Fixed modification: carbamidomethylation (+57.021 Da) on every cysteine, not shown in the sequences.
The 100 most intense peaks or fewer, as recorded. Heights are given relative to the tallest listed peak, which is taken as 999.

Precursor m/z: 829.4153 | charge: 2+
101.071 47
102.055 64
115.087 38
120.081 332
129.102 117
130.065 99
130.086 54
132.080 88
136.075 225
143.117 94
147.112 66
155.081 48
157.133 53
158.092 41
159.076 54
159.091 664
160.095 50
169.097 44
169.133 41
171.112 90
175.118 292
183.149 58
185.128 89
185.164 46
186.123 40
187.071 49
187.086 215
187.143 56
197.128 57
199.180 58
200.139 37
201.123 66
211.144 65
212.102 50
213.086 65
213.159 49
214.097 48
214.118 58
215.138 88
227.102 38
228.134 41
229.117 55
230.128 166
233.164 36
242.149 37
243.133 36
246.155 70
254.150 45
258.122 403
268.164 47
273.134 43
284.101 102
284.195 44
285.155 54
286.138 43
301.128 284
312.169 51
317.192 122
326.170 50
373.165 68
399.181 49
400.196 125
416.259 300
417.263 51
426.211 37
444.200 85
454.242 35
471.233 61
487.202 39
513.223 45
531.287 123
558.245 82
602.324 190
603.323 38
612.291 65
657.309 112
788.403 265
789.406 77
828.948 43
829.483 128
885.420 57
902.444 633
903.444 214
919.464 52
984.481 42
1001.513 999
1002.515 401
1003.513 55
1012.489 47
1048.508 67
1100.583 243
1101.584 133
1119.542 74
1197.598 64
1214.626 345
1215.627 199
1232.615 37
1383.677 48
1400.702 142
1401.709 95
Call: AWWNVVNWADVAAR
Certainty: confident, 99%
Precursor error: -0.0 ppm | Matched intensity: 68% | Bond coverage: 12 of 13 | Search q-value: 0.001 | Order taken from the database: A1-W2
Assignments: 143.117 [int. VA-CO]; 158.092 [y1-NH3]; 159.076 [int. AD-CO]; 159.091 [imm(W)]; 160.095 [imm(W) isotope]; 171.112 [int. VA]; 175.118 [y1]; 186.123 [int. NV-CO]; 187.071 [int. AD]; 214.118 [int. NV]; 230.128 [a2]; 242.149 [int. VAA]; 246.155 [y2]; 258.122 [b2]; 273.134 [int. WN-CO]; 286.138 [int. ADV]; 301.128 [int. WN]; 317.192 [y3]; 373.165 [int. WW]; 400.196 [int. WNV]; 416.259 [y4]; 417.263 [y4 isotope]; 444.200 [b3]; 471.233 [int. VNWA]; 531.287 [y5]; 558.245 [b4]; 602.324 [y6]; 603.323 [y6 isotope]; 657.309 [b5]; 788.403 [y7]; 789.406 [y7 isotope]; 885.420 [y8-NH3]; 902.444 [y8]; 903.444 [y8 isotope]; 984.481 [y9-NH3]; 1001.513 [y9]; 1002.515 [y9 isotope]; 1003.513 [y9 2nd isotope]; 1100.583 [y10]; 1101.584 [y10 isotope]; 1197.598 [y11-NH3]; 1214.626 [y11]; 1215.627 [y11 isotope]; 1383.677 [y12-NH3]; 1400.702 [y12]; 1401.709 [y12 isotope]

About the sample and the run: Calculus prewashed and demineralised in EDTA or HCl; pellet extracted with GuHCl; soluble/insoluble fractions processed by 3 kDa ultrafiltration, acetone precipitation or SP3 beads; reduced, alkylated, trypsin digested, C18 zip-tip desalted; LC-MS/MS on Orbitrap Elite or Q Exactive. The sample: organism: Homo sapiens; material: ancient dental calculus; protein fraction: insoluble (GuHCl). Digestion protease: trypsin.